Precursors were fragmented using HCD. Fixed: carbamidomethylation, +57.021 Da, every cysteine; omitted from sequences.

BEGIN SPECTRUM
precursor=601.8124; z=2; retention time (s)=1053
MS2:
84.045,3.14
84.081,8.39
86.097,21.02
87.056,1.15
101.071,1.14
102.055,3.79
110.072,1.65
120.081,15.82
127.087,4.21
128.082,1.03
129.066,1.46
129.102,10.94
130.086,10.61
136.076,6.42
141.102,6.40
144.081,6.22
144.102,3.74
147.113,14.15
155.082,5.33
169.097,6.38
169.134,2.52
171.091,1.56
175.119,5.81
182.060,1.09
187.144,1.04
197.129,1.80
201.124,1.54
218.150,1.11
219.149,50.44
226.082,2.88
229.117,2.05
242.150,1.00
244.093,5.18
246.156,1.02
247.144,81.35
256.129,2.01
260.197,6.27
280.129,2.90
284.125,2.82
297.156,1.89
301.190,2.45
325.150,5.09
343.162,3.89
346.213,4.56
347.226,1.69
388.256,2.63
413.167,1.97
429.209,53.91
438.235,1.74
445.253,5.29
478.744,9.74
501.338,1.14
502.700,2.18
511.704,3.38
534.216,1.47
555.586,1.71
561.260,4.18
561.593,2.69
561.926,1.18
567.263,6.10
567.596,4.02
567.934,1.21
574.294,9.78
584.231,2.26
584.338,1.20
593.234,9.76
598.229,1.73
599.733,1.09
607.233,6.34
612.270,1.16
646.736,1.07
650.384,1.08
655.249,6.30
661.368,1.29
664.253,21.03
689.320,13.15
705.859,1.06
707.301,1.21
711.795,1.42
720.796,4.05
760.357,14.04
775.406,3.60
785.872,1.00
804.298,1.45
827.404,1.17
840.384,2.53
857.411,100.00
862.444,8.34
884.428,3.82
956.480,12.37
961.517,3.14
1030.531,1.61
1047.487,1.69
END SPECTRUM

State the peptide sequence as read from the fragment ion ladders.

The neutral mass is 1201.610 Da for the 2+ precursor at m/z 601.8124.

Reading the y ions from the C-terminus, with water plus a proton (19.018) as the start:
y1 175.119: +156.101 = R
y2 246.156: +71.037 = A
y4 445.253: +199.097 = a gap that could be A + Q
y5 574.294: +129.041 = E
y6 689.320: +115.026 = D
y7 760.357: +71.037 = A
y8 857.411: +97.054 = P
y9 956.480: +99.069 = V
Delta mass, final y ion to intact peptide (MH+): 246.14 = a gap that could be F + V

Reading from the N-terminal end, the b series starts at a proton (1.007):
b2 247.144: +246.137 = a gap that could be F + V
b3 346.213: +99.069 = V

What the steps support is <gap 246.137>VPADE<gap 199.097>AR; they leave the rest open.

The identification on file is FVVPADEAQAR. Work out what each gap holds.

FV accounts for the 246.137 gap (calc. 246.137).
AQ accounts for the 199.097 gap (calc. 199.096).
The whole peptide comes to 1201.609 Da, against 1201.610 measured.

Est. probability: 0.99
Labelled peaks: 857.411 -> y8+ | 247.144 -> b2+ | 429.209 -> y8++ | 219.149 -> a2+ | 120.081 -> immonium F | 760.357 -> y7+ | 689.320 -> y6+ | 956.480 -> y9+ | 574.294 -> y5+ | 478.744 -> y9++ | 141.102 -> int(PA-CO) | 169.097 -> int(PA) | 175.119 -> y1+ | 445.253 -> y4+ | 346.213 -> b3+ | 102.055 -> immonium E | 84.045 -> immonium E-H2O | 284.125 -> int(PAD) | 840.384 -> y8-NH3+ | 169.134 -> int(VP-CO) | 413.167 -> int(PADE) | 197.129 -> int(VP) | 101.071 -> immonium Q | 246.156 -> y2+